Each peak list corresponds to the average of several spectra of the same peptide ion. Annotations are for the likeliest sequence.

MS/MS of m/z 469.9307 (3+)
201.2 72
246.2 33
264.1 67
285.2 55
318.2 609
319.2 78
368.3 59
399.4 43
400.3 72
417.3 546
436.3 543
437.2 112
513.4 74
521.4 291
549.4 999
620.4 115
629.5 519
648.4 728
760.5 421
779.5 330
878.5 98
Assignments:
264.1  b3-H2O
318.2  y3
399.4  y4-H2O
400.3  y4-NH3
417.3  y4
436.3  b5
437.2  b5 M+1
513.4  y5-NH3
521.4  a6
549.4  b6
620.4  a7
629.5  y6
648.4  b7
760.5  y7
779.5  b8
878.5  b9
Peptide call: HGSPGIVMVLVGNK, 0.99
Mods: none
Calculated monoisotopic mass: 1406.7704 Da
Share of listed intensity explained: 95%
Bonds covered: 7 of 13
Order not shown by the fragments: H1-G5, G12-K14

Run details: The sample analysed here came from Zea mays. Dissociation method: HCD. Fragments were measured at unit resolution, so match them within 0.5 m/z.